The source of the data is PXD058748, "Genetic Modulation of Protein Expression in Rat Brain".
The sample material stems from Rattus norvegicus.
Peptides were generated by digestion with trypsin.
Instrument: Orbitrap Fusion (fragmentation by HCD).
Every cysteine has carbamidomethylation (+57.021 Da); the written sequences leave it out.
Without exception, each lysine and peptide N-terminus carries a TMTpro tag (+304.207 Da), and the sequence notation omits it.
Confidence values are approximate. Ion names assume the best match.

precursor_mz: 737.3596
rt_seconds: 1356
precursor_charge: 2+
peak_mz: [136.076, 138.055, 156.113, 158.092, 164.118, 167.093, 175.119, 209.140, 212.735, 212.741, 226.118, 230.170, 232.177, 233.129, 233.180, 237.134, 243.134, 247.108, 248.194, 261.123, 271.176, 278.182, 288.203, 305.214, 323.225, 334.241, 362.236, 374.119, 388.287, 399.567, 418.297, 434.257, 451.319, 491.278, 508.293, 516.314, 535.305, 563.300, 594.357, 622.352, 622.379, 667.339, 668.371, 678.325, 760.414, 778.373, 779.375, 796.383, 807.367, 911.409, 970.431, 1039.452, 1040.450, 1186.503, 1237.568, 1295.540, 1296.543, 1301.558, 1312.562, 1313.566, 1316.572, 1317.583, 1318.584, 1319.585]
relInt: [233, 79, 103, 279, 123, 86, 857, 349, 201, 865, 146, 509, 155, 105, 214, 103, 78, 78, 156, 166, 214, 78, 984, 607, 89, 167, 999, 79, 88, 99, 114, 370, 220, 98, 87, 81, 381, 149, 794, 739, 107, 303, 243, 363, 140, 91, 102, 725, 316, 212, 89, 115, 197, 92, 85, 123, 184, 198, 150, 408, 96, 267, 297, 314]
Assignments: 288.203 is y2; 175.119 is y1; 796.383 is y6; 305.214 is intact tag; 535.305 is a2; 434.257 is b1; 678.325 is b3; 807.367 is b4; 667.339 is y5; 158.092 is y1-NH3; 136.076 is immonium Y; 271.176 is y2-NH3; 911.409 is y7; 1040.450 is y8; 563.300 is b2; 1039.452 is b6-H2O; 779.375 is a4; 1186.503 is b7; 778.373 is y6-H2O; 970.431 is b5; 374.119 is internal EDE
Putative peptide: EEDEYSELR
P(correct): 90%
Calculated mass: 1472.6956 Da | Precursor mass error: +6.2 ppm | Share of listed intensity explained: 41% | Bond coverage: 7 of 8 | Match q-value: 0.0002 | From protein: MCC regulator of WNT signaling pathway (Mcc, A0A0G2K6G7) | Organism: Rattus norvegicus | Neutral mass: 1472.705 Da